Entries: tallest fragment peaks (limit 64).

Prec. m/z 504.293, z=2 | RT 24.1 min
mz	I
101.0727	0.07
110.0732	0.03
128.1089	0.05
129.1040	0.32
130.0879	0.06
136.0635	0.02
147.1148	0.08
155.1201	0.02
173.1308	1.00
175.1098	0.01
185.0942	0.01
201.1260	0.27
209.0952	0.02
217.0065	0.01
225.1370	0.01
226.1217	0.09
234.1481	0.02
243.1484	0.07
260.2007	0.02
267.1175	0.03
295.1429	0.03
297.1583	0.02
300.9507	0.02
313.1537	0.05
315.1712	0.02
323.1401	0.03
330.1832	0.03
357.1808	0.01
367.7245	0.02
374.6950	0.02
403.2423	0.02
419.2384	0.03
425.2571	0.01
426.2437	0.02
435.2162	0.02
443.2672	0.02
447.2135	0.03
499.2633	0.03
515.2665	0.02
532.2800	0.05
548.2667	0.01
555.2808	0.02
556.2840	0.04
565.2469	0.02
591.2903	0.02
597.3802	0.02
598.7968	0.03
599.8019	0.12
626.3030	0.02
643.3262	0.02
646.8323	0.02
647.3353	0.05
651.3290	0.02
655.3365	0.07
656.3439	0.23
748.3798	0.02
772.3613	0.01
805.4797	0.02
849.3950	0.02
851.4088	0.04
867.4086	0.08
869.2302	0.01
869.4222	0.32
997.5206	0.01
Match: TTAHHVTIK
Conf.: 90%
Monoisotopic mass: 1006.5560 Da | Bonds covered: 7 of 8 | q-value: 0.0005 | Neutral mass: 1006.571 Da | Termini: one end was not made by the enzyme
Explained peaks:
129.10	y1-H2O
147.11	y1
130.09	y1-NH3
647.34	b6
110.07	H immonium
597.38	y5
374.70	b7 2+
367.72	y6 2+
748.38	b7
403.24	y7 2+
260.20	y2
805.48	y7
548.27	b5
185.09	b2-H2O
175.11	a2

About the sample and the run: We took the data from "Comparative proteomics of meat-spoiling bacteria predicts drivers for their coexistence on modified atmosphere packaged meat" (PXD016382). Five meat-spoiling bacteria (Brochothrix thermosphacta and four lactic acid bacteria of the genera Carnobacterium and Leuconostoc) were grown in a meat simulation medium under constant aeration with air, 100% N2, 30% CO2/70% O2 or 30% CO2/70% N2. The study asks how oxygen and carbon dioxide reshape each species' proteome, using label-free quantitative proteomics of exponential-phase cells from triplicate cultures. The sample: material: bacterial cells; medium: meat simulation medium; time: exponential growth phase. The sample was digested using trypsin. Spectra were acquired by HCD fragmentation; the instrument was Q Exactive HF-X.